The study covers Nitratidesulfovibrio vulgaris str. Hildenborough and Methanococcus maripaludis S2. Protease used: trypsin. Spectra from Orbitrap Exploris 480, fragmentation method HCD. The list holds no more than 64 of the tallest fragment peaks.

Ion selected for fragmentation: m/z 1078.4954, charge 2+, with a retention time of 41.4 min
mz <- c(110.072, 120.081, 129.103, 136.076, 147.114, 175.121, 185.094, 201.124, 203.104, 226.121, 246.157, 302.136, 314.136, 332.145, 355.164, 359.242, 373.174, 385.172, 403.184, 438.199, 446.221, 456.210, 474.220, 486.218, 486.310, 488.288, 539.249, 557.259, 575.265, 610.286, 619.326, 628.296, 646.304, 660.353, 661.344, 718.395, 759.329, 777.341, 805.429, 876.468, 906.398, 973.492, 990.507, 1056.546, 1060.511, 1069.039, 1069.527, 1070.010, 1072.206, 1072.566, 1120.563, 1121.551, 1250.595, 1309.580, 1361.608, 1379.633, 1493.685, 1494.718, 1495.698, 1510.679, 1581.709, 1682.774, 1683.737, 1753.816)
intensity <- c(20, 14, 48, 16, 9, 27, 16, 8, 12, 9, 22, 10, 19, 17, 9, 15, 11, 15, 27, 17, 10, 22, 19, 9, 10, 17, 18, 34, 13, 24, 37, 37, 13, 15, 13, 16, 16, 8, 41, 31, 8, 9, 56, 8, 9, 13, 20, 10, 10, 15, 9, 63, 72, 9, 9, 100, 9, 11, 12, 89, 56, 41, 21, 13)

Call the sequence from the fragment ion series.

Precursor at m/z 1078.4954 and 2+, hence neutral mass 2154.976 Da.

The y series goes from the C-terminus, and its starting value is water plus a proton (19.018):
y1 175.121: +156.103 = R
y2 246.157: +71.036 = A
y3 359.242: +113.085 = L/I
y4 488.288: +129.046 = E
y5 619.326: +131.038 = M
y6 718.395: +99.069 = V
y7 805.429: +87.034 = S
y8 876.468: +71.039 = A
y9 990.507: +114.039 = N
y10 1121.551: +131.044 = M
y11 1250.595: +129.044 = E
y12 1379.633: +129.038 = E
y13 1510.679: +131.046 = M
y14 1581.709: +71.030 = A
y15 1682.774: +101.065 = T
y16 1753.816: +71.042 = A
Step from the last y ion to MH+: 402.17 = a gap, left open

b series, N-terminal residue first, counted from a proton (1.007):
b2 203.104: +202.097 = a mass that would fit A + M, or C + V, or T + T
b3 332.145: +129.041 = E
b4 403.184: +71.039 = A
b5 474.220: +71.036 = A
b6 575.265: +101.045 = T
b7 646.304: +71.039 = A
b8 777.341: +131.037 = M
b9 906.398: +129.057 = E

What the steps support is (202.097 Da)EAATAMEEMNASVMELAR; they leave the rest open. L is written for L/I.

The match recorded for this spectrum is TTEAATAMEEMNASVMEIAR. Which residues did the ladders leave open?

202.097: TT, 202.095 by calculation
The whole peptide comes to 2154.960 Da, against 2154.976 measured.

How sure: 99%
Assigned peaks:
mz,ion
175.121,y1
185.094,b2-H2O
203.104,b2
246.157,y2
302.136,internal-TEA
314.136,b3-H2O
332.145,b3
359.242,y3
373.174,internal-TEAA
385.172,b4-H2O
403.184,b4
456.210,b5-H2O
474.220,b5
488.288,y4
557.259,b6-H2O
575.265,b6
619.326,y5
628.296,b7-H2O
646.304,b7
718.395,y6
759.329,b8-H2O
777.341,b8
805.429,y7
876.468,y8
906.398,b9
973.492,y9-NH3
990.507,y9
1121.551,y10
1250.595,y11
1361.608,y12-H2O
1379.633,y12
1510.679,y13
1581.709,y14
1682.774,y15
1753.816,y16